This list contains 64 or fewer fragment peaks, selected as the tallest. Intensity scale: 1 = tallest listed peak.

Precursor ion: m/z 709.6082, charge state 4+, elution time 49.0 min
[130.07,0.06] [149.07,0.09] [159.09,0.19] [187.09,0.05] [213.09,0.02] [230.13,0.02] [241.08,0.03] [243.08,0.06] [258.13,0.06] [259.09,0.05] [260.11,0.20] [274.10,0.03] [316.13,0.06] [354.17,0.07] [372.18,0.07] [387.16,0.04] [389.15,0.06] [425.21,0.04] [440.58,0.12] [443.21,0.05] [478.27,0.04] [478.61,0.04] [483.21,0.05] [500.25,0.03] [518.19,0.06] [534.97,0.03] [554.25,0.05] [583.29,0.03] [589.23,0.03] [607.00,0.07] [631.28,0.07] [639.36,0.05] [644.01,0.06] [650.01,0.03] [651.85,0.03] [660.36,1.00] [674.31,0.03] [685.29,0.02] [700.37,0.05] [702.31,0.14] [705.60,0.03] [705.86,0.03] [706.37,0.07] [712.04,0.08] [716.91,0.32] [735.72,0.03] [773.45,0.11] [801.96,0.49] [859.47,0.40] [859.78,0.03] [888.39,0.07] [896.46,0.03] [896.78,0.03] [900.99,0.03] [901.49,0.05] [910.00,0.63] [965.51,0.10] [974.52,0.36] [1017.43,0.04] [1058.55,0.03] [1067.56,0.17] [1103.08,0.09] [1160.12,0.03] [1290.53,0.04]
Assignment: MQEELAWETDGLLPLERQLHEAAR
Match confidence: confident, 99%
Mods: none
Calculated monoisotopic mass: 2834.4021 Da
Error: +0.6 ppm
Bond coverage: 13 of 23
Neutral mass: 2834.404 Da
Explained peaks: 583.29 y5, 660.36 y11++, 440.58 y11+++, 716.91 y12++, 478.27 y12+++, 773.45 y13++, 801.96 y14++, 534.97 y14+++, 859.47 y15++, 910.00 y16++, 607.00 y16+++, 974.52 y17++, 650.01 y17+++, 1067.56 y18++, 712.04 y18+++, 1103.08 y19++, 735.72 y19+++, 260.11 b2, 389.15 b3, 518.19 b4, 631.28 b5, 702.31 b6, 888.39 b7, 1017.43 b8, 1290.53 b11, 651.85 y11-NH3++, 900.99 y16-H2O++, 901.49 y16-NH3++, 965.51 y17-H2O++, 1058.55 y18-H2O++, 243.08 b2-NH3, 685.29 b6-NH3, 241.08 internal-EE-H2O, 259.09 internal-EE, 274.10 internal-TDG, 316.13 internal-WE, 354.17 internal-EEL-H2O, 372.18 internal-EEL, 443.21 internal-EELA, 500.25 internal-ELAW, 159.09 W immonium, 478.61 y12+++ 13C

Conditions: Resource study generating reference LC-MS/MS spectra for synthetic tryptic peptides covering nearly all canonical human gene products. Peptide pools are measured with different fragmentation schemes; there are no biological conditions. Recorded for this sample: run type: standard. Precursor fragmentation: HCD. No biological sample was used; the peptides were synthesised.